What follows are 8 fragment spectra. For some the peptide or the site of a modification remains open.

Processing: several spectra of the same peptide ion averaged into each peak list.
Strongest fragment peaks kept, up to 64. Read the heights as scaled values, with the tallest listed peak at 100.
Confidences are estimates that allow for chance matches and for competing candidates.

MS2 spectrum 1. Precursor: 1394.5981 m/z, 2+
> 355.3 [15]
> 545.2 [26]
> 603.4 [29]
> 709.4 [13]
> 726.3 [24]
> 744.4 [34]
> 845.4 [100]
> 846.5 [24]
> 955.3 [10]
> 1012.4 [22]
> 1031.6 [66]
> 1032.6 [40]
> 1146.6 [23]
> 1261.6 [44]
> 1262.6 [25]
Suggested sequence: DGGEEGQANNGVAAAADDDGEGNALSVER (prob. 0.90)
PTMs: none
Matched peaks:
> 355.3 [15] [none]
> 545.2 [26] [b_6+]
> 603.4 [29] [y_5+]
> 709.4 [13] [none]
> 726.3 [24] [b_8-H2O+]
> 744.4 [34] [b_8+]
> 845.4 [100] [y_8+]
> 846.5 [24] [y_8+ 13C]
> 955.3 [10] [b_10-NH3+]
> 1012.4 [22] [b_11-NH3+]
> 1031.6 [66] [y_10+]
> 1032.6 [40] [y_10+ 13C]
> 1146.6 [23] [y_11+]
> 1261.6 [44] [y_12+]
> 1262.6 [25] [y_12+ 13C]

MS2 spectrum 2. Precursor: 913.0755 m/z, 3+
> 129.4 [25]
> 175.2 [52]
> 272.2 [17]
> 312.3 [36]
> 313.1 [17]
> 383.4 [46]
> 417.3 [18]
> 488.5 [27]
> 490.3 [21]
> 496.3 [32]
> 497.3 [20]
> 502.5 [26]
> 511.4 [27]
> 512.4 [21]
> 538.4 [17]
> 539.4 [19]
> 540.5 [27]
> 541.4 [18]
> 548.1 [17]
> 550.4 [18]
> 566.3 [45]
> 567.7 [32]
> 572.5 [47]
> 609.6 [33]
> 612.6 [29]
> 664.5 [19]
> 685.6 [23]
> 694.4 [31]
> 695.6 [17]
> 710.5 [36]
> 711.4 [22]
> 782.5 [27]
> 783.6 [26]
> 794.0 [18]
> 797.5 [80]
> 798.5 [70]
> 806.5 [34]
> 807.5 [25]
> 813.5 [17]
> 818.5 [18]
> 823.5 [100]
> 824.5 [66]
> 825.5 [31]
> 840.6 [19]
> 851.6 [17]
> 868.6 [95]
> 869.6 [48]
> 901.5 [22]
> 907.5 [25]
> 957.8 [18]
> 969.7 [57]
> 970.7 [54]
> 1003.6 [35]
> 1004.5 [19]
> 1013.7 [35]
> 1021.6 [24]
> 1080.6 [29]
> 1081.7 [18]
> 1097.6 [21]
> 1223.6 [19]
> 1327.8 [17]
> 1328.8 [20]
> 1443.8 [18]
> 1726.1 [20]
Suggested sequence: ANNHEQEPTMAADDDQ(+0.98)TASTIIAHR (prob. 0.55) / ANNHEQ(+0.98)EPTMAADDDQTASTIIAHR (prob. 0.35)
The site of the modification is ambiguous.
Matched peaks (top candidate):
> 129.4 [25] [none]
> 175.2 [52] [y_1+]
> 272.2 [17] [a_3+]
> 312.3 [36] [y_2+]
> 313.1 [17] [none]
> 383.4 [46] [y_3+]
> 417.3 [18] [none]
> 488.5 [27] [none]
> 490.3 [21] [none]
> 496.3 [32] [y_4+]
> 497.3 [20] [none]
> 502.5 [26] [none]
> 511.4 [27] [b_9++]
> 512.4 [21] [none]
> 538.4 [17] [none]
> 539.4 [19] [none]
> 540.5 [27] [none]
> 541.4 [18] [none]
> 548.1 [17] [none]
> 550.4 [18] [none]
> 566.3 [45] [b_5+]
> 567.7 [32] [none]
> 572.5 [47] [none]
> 609.6 [33] [y_5+]
> 612.6 [29] [b_11++]
> 664.5 [19] [none]
> 685.6 [23] [none]
> 694.4 [31] [b_6+]
> 695.6 [17] [b_6+ 13C]
> 710.5 [36] [y_6+]
> 711.4 [22] [y_6+ 13C]
> 782.5 [27] [none]
> 783.6 [26] [none]
> 794.0 [18] [none]
> 797.5 [80] [y_7+]
> 798.5 [70] [none]
> 806.5 [34] [none]
> 807.5 [25] [none]
> 813.5 [17] [y_22+++]
> 818.5 [18] [none]
> 823.5 [100] [b_7+]
> 824.5 [66] [b_7+ 13C]
> 825.5 [31] [none]
> 840.6 [19] [none]
> 851.6 [17] [y_8-NH3+ or y_23+++]
> 868.6 [95] [y_8+]
> 869.6 [48] [y_8+ 13C]
> 901.5 [22] [none]
> 907.5 [25] [parent-H2O+++]
> 957.8 [18] [none]
> 969.7 [57] [y_9+]
> 970.7 [54] [none]
> 1003.6 [35] [b_9-H2O+]
> 1004.5 [19] [none]
> 1013.7 [35] [y_19-H2O++]
> 1021.6 [24] [b_9+]
> 1080.6 [29] [y_10-H2O+]
> 1081.7 [18] [y_10-H2O+ 13C]
> 1097.6 [21] [none]
> 1223.6 [19] [b_11+]
> 1327.8 [17] [none]
> 1328.8 [20] [y_12+]
> 1443.8 [18] [y_13+]
> 1726.1 [20] [none]

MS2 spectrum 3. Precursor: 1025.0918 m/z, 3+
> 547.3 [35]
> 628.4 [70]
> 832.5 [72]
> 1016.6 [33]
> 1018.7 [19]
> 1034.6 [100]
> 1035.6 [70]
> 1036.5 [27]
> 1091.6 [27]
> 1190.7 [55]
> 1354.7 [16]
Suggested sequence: ASSDWVMSSM(+15.99)M(+15.99)N(+0.98)GTDSYGVTTGFGATSHR (prob. 0.20) / ASSDWVM(+15.99)SSMM(+15.99)N(+0.98)GTDSYGVTTGFGATSHR (prob. 0.15) / ASSDWVM(+15.99)SSM(+15.99)MN(+0.98)GTDSYGVTTGFGATSHR (prob. 0.15)
The site of the modification is ambiguous.
Matched peaks (top candidate):
> 547.3 [35] [b_5+]
> 628.4 [70] [y_6+]
> 832.5 [72] [y_8+]
> 1016.6 [33] [y_10-H2O+]
> 1018.7 [19] [none]
> 1034.6 [100] [y_10+]
> 1035.6 [70] [y_10+ 13C]
> 1036.5 [27] [none]
> 1091.6 [27] [none]
> 1190.7 [55] [y_12+]
> 1354.7 [16] [none]

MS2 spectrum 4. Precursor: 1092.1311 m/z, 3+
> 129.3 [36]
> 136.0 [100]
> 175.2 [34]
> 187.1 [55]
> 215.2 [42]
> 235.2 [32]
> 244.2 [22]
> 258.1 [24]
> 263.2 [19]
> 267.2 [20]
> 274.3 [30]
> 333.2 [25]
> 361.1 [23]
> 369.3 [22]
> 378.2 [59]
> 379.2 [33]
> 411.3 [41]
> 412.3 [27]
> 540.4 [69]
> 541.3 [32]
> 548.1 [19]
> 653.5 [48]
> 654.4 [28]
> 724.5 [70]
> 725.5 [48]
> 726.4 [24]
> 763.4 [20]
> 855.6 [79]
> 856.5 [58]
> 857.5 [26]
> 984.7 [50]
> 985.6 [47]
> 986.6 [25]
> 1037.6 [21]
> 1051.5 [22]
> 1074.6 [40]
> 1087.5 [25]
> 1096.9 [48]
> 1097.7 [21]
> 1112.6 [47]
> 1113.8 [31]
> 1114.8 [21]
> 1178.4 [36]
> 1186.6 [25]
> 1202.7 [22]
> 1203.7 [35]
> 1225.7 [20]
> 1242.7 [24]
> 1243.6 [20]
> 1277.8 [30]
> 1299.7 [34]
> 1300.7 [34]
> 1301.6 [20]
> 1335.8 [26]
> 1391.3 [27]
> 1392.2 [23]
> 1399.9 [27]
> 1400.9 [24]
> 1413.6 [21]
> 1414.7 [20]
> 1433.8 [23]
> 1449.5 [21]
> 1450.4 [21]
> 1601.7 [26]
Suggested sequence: DVYVEDAQHEINEMDDEEQ(+0.98)EMAIEHVR (prob. 0.85) / DVYVEDAQHEIN(+0.98)EMDDEEQEMAIEHVR (prob. 0.15)
The site of the modification is ambiguous.
PTMs: deamidation on Q19
Matched peaks (top candidate):
> 129.3 [36] [none]
> 136.0 [100] [imm. Y]
> 175.2 [34] [y_1+]
> 187.1 [55] [a_2+]
> 215.2 [42] [b_2+]
> 235.2 [32] [none]
> 244.2 [22] [none]
> 258.1 [24] [none]
> 263.2 [19] [none]
> 267.2 [20] [none]
> 274.3 [30] [y_2+]
> 333.2 [25] [none]
> 361.1 [23] [none]
> 369.3 [22] [none]
> 378.2 [59] [b_3+]
> 379.2 [33] [none]
> 411.3 [41] [y_3+]
> 412.3 [27] [none]
> 540.4 [69] [y_4+]
> 541.3 [32] [y_4+ 13C]
> 548.1 [19] [none]
> 653.5 [48] [y_5+]
> 654.4 [28] [none]
> 724.5 [70] [y_6+]
> 725.5 [48] [none]
> 726.4 [24] [none]
> 763.4 [20] [none]
> 855.6 [79] [y_7+]
> 856.5 [58] [none]
> 857.5 [26] [none]
> 984.7 [50] [y_8+]
> 985.6 [47] [none]
> 986.6 [25] [none]
> 1037.6 [21] [none]
> 1051.5 [22] [none]
> 1074.6 [40] [none]
> 1087.5 [25] [none]
> 1096.9 [48] [none]
> 1097.7 [21] [none]
> 1112.6 [47] [none]
> 1113.8 [31] [none]
> 1114.8 [21] [none]
> 1178.4 [36] [y_19++]
> 1186.6 [25] [b_10+]
> 1202.7 [22] [none]
> 1203.7 [35] [none]
> 1225.7 [20] [y_10-NH3+]
> 1242.7 [24] [y_10+]
> 1243.6 [20] [y_10+ 13C]
> 1277.8 [30] [y_21++]
> 1299.7 [34] [b_11+]
> 1300.7 [34] [b_11+ 13C]
> 1301.6 [20] [none]
> 1335.8 [26] [none]
> 1391.3 [27] [none]
> 1392.2 [23] [none]
> 1399.9 [27] [y_23++]
> 1400.9 [24] [none]
> 1413.6 [21] [b_12+]
> 1414.7 [20] [b_12+ 13C]
> 1433.8 [23] [none]
> 1449.5 [21] [y_24++]
> 1450.4 [21] [none]
> 1601.7 [26] [y_13+]

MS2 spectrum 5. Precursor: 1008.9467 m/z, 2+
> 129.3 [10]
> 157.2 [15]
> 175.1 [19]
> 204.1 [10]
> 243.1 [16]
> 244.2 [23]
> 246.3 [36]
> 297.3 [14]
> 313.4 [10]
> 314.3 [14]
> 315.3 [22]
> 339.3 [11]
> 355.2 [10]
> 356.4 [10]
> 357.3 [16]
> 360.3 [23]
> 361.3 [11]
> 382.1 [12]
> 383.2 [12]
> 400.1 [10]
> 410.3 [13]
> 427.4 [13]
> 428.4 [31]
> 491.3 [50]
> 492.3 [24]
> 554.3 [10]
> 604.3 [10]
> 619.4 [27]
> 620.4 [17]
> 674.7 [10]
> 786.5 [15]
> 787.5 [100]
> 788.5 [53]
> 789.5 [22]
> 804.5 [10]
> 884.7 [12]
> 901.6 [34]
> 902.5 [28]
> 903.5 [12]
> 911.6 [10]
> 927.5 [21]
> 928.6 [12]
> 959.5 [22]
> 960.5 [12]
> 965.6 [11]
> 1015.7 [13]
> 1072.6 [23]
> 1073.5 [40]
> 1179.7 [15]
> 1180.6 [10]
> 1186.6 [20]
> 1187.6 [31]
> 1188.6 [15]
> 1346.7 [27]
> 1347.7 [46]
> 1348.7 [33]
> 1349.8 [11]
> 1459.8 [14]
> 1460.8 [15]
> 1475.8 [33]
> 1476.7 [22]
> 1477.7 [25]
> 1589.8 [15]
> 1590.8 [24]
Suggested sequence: AIN(+0.98)GALEC(+57.02)N(+0.98)GNNPAQMNAR (prob. 0.55) / AIN(+0.98)GALEC(+57.02)NGNNPAQMN(+0.98)AR (prob. 0.10) / AINGALEC(+57.02)N(+0.98)GNNPAQMN(+0.98)AR (prob. 0.10) / AIN(+0.98)GALEC(+57.02)NGN(+0.98)NPAQMNAR (prob. 0.05)
The site of the modification is ambiguous.
Matched peaks (top candidate):
> 129.3 [10] [none]
> 157.2 [15] [a_2+ or y_1-H2O+]
> 175.1 [19] [y_1+]
> 204.1 [10] [none]
> 243.1 [16] [none]
> 244.2 [23] [none]
> 246.3 [36] [y_2+]
> 297.3 [14] [none]
> 313.4 [10] [none]
> 314.3 [14] [none]
> 315.3 [22] [none]
> 339.3 [11] [b_4-H2O+]
> 355.2 [10] [none]
> 356.4 [10] [none]
> 357.3 [16] [b_4+]
> 360.3 [23] [y_3+]
> 361.3 [11] [none]
> 382.1 [12] [none]
> 383.2 [12] [none]
> 400.1 [10] [none]
> 410.3 [13] [b_5-H2O+]
> 427.4 [13] [none]
> 428.4 [31] [b_5+]
> 491.3 [50] [y_4+]
> 492.3 [24] [none]
> 554.3 [10] [none]
> 604.3 [10] [none]
> 619.4 [27] [y_5+]
> 620.4 [17] [none]
> 674.7 [10] [none]
> 786.5 [15] [none]
> 787.5 [100] [y_7+]
> 788.5 [53] [y_7+ 13C]
> 789.5 [22] [none]
> 804.5 [10] [none]
> 884.7 [12] [none]
> 901.6 [34] [y_8+]
> 902.5 [28] [none]
> 903.5 [12] [none]
> 911.6 [10] [none]
> 927.5 [21] [b_9-H2O+]
> 928.6 [12] [b_9-H2O+ 13C]
> 959.5 [22] [none]
> 960.5 [12] [none]
> 965.6 [11] [none]
> 1015.7 [13] [y_9+]
> 1072.6 [23] [y_10+]
> 1073.5 [40] [none]
> 1179.7 [15] [none]
> 1180.6 [10] [none]
> 1186.6 [20] [none]
> 1187.6 [31] [y_11+]
> 1188.6 [15] [y_11+ 13C]
> 1346.7 [27] [none]
> 1347.7 [46] [y_12+]
> 1348.7 [33] [y_12+ 13C]
> 1349.8 [11] [none]
> 1459.8 [14] [none]
> 1460.8 [15] [none]
> 1475.8 [33] [none]
> 1476.7 [22] [y_13+]
> 1477.7 [25] [y_13+ 13C]
> 1589.8 [15] [y_14+]
> 1590.8 [24] [none]

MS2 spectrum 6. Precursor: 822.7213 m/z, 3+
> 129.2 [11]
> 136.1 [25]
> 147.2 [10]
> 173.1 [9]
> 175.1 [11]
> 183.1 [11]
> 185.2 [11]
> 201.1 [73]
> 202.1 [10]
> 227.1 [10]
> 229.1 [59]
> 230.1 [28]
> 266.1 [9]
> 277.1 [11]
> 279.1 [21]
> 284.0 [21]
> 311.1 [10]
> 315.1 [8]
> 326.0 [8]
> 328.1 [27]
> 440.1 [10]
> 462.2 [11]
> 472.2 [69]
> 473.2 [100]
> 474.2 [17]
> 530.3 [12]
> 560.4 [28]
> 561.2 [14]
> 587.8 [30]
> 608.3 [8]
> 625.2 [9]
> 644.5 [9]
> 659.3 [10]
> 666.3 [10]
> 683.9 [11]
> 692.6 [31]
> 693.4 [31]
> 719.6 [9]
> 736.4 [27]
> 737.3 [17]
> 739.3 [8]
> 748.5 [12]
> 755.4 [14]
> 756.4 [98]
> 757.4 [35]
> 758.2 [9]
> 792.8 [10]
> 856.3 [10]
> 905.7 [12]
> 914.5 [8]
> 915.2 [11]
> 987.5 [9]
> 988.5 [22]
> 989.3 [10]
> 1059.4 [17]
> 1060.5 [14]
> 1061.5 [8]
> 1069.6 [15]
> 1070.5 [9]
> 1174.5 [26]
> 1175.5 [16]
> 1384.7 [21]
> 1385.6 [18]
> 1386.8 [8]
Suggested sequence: DIVYM(+15.99)EN(+0.98)AEPIN(+0.98)GEHPEILHK (prob. 0.99)
PTMs: oxidation on M5, deamidation on N7 and deamidation on N12
Matched peaks:
> 129.2 [11] [none]
> 136.1 [25] [imm. Y]
> 147.2 [10] [y_1+]
> 173.1 [9] [none]
> 175.1 [11] [none]
> 183.1 [11] [none]
> 185.2 [11] [none]
> 201.1 [73] [a_2+]
> 202.1 [10] [none]
> 227.1 [10] [none]
> 229.1 [59] [b_2+]
> 230.1 [28] [none]
> 266.1 [9] [y_2-H2O+]
> 277.1 [11] [none]
> 279.1 [21] [none]
> 284.0 [21] [y_2+]
> 311.1 [10] [none]
> 315.1 [8] [none]
> 326.0 [8] [none]
> 328.1 [27] [b_3+]
> 440.1 [10] [none]
> 462.2 [11] [none]
> 472.2 [69] [none]
> 473.2 [100] [b_4-H2O+]
> 474.2 [17] [b_4-H2O+ 13C]
> 530.3 [12] [y_9++]
> 560.4 [28] [none]
> 561.2 [14] [none]
> 587.8 [30] [y_10++]
> 608.3 [8] [none]
> 625.2 [9] [none]
> 644.5 [9] [y_11++]
> 659.3 [10] [y_17+++]
> 666.3 [10] [none]
> 683.9 [11] [y_12-H2O++]
> 692.6 [31] [y_12++]
> 693.4 [31] [none]
> 719.6 [9] [none]
> 736.4 [27] [y_6+]
> 737.3 [17] [y_6+ 13C]
> 739.3 [8] [a_6+]
> 748.5 [12] [y_13-H2O++]
> 755.4 [14] [none]
> 756.4 [98] [none]
> 757.4 [35] [none]
> 758.2 [9] [none]
> 792.8 [10] [y_14++]
> 856.3 [10] [none]
> 905.7 [12] [none]
> 914.5 [8] [b_16++]
> 915.2 [11] [y_16++]
> 987.5 [9] [none]
> 988.5 [22] [y_17++]
> 989.3 [10] [none]
> 1059.4 [17] [y_9+]
> 1060.5 [14] [y_9+ 13C]
> 1061.5 [8] [none]
> 1069.6 [15] [none]
> 1070.5 [9] [none]
> 1174.5 [26] [y_10+]
> 1175.5 [16] [y_10+ 13C]
> 1384.7 [21] [y_12+]
> 1385.6 [18] [y_12+ 13C]
> 1386.8 [8] [none]

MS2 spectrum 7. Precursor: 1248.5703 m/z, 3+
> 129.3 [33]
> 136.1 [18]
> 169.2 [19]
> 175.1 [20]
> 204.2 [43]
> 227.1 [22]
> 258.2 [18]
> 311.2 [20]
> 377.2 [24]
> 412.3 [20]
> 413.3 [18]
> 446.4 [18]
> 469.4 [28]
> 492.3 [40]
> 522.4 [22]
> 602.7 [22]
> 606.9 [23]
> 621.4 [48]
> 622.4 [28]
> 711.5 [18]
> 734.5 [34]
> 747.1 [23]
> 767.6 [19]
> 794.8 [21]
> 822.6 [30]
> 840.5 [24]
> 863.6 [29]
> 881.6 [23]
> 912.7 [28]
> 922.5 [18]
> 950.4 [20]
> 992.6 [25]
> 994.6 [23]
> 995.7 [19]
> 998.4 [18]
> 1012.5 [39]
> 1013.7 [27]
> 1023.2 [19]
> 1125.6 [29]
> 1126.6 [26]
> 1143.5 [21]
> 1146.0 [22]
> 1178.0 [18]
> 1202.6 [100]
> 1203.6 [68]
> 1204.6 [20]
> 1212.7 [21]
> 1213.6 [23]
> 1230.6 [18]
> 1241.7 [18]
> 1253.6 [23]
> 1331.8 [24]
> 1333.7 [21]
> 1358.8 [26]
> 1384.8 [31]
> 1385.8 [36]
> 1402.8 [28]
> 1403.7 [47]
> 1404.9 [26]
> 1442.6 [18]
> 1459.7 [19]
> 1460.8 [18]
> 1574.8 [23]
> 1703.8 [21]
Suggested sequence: ETTLEHEATMSATPVNTQVQ(+0.98)DQEPLEEIEDTEK (prob. 0.55) / ETTLEHEATMSATPVN(+0.98)TQVQDQEPLEEIEDTEK (prob. 0.20) / ETTLEHEATMSATPVNTQ(+0.98)VQDQEPLEEIEDTEK (prob. 0.15)
The site of the modification is ambiguous.
Matched peaks (top candidate):
> 129.3 [33] [y_1-H2O+]
> 136.1 [18] [none]
> 169.2 [19] [none]
> 175.1 [20] [none]
> 204.2 [43] [none]
> 227.1 [22] [none]
> 258.2 [18] [y_2-H2O+]
> 311.2 [20] [y_5++]
> 377.2 [24] [y_3+]
> 412.3 [20] [none]
> 413.3 [18] [none]
> 446.4 [18] [none]
> 469.4 [28] [none]
> 492.3 [40] [y_4+]
> 522.4 [22] [none]
> 602.7 [22] [none]
> 606.9 [23] [none]
> 621.4 [48] [y_5+]
> 622.4 [28] [none]
> 711.5 [18] [b_6+]
> 734.5 [34] [y_6+]
> 747.1 [23] [none]
> 767.6 [19] [none]
> 794.8 [21] [none]
> 822.6 [30] [none]
> 840.5 [24] [b_7+]
> 863.6 [29] [y_7+]
> 881.6 [23] [none]
> 912.7 [28] [none]
> 922.5 [18] [none]
> 950.4 [20] [none]
> 992.6 [25] [y_8+]
> 994.6 [23] [b_9-H2O+]
> 995.7 [19] [none]
> 998.4 [18] [none]
> 1012.5 [39] [b_9+]
> 1013.7 [27] [none]
> 1023.2 [19] [none]
> 1125.6 [29] [b_10-H2O+]
> 1126.6 [26] [none]
> 1143.5 [21] [b_10+]
> 1146.0 [22] [none]
> 1178.0 [18] [none]
> 1202.6 [100] [y_10+]
> 1203.6 [68] [y_10+ 13C]
> 1204.6 [20] [none]
> 1212.7 [21] [b_11-H2O+]
> 1213.6 [23] [none]
> 1230.6 [18] [b_11+]
> 1241.7 [18] [none]
> 1253.6 [23] [none]
> 1331.8 [24] [y_11+]
> 1333.7 [21] [none]
> 1358.8 [26] [none]
> 1384.8 [31] [none]
> 1385.8 [36] [none]
> 1402.8 [28] [b_13+]
> 1403.7 [47] [none]
> 1404.9 [26] [none]
> 1442.6 [18] [none]
> 1459.7 [19] [y_12+]
> 1460.8 [18] [y_12+ 13C]
> 1574.8 [23] [y_13+]
> 1703.8 [21] [y_14+]

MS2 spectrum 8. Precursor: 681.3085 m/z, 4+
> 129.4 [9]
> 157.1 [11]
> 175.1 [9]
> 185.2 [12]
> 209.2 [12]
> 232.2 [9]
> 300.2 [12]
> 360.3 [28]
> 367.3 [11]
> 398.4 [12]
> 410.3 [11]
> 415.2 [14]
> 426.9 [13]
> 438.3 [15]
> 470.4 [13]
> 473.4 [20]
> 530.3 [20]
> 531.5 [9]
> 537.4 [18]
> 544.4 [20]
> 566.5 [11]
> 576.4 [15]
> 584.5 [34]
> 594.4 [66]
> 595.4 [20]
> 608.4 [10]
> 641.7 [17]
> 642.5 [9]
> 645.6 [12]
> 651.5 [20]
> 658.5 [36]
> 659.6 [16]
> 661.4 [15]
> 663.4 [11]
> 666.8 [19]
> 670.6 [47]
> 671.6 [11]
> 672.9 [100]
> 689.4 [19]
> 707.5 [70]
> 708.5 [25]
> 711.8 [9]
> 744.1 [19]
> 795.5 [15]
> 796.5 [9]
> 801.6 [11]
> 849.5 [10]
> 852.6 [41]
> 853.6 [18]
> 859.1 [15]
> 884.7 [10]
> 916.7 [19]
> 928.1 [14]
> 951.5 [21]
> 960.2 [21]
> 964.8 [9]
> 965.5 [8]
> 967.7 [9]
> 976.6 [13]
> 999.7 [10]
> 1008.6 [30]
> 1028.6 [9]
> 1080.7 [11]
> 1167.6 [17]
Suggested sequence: AHGTAVGLPSDDDM(+15.99)GN(+0.98)SEVGHNALGAGR (prob. 0.99)
PTMs: oxidation on M14 and deamidation on N16
Matched peaks:
> 129.4 [9] [none]
> 157.1 [11] [none]
> 175.1 [9] [none]
> 185.2 [12] [none]
> 209.2 [12] [b_2+]
> 232.2 [9] [y_2+]
> 300.2 [12] [none]
> 360.3 [28] [y_4+]
> 367.3 [11] [b_4+]
> 398.4 [12] [y_8++]
> 410.3 [11] [a_5+]
> 415.2 [14] [none]
> 426.9 [13] [y_9++]
> 438.3 [15] [b_5+]
> 470.4 [13] [none]
> 473.4 [20] [y_5+]
> 530.3 [20] [none]
> 531.5 [9] [none]
> 537.4 [18] [b_6+]
> 544.4 [20] [y_6+]
> 566.5 [11] [none]
> 576.4 [15] [none]
> 584.5 [34] [y_12++]
> 594.4 [66] [b_7+]
> 595.4 [20] [b_7+ 13C]
> 608.4 [10] [none]
> 641.7 [17] [none]
> 642.5 [9] [none]
> 645.6 [12] [none]
> 651.5 [20] [none]
> 658.5 [36] [y_7+]
> 659.6 [16] [y_7+ 13C]
> 661.4 [15] [none]
> 663.4 [11] [none]
> 666.8 [19] [none]
> 670.6 [47] [y_14++]
> 671.6 [11] [none]
> 672.9 [100] [y_20+++]
> 689.4 [19] [none]
> 707.5 [70] [b_8+]
> 708.5 [25] [b_8+ 13C]
> 711.8 [9] [none]
> 744.1 [19] [y_15++]
> 795.5 [15] [y_8+]
> 796.5 [9] [y_8+ 13C]
> 801.6 [11] [y_16++]
> 849.5 [10] [none]
> 852.6 [41] [y_9+]
> 853.6 [18] [y_9+ 13C]
> 859.1 [15] [y_17++]
> 884.7 [10] [none]
> 916.7 [19] [y_18++]
> 928.1 [14] [none]
> 951.5 [21] [y_10+]
> 960.2 [21] [y_19++]
> 964.8 [9] [b_20++]
> 965.5 [8] [none]
> 967.7 [9] [none]
> 976.6 [13] [none]
> 999.7 [10] [none]
> 1008.6 [30] [y_20++]
> 1028.6 [9] [none]
> 1080.7 [11] [y_11+]
> 1167.6 [17] [y_12+]

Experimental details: Taxon: Zea mays. Dissociation method: HCD. Fragment m/z values are accurate only to about 0.5.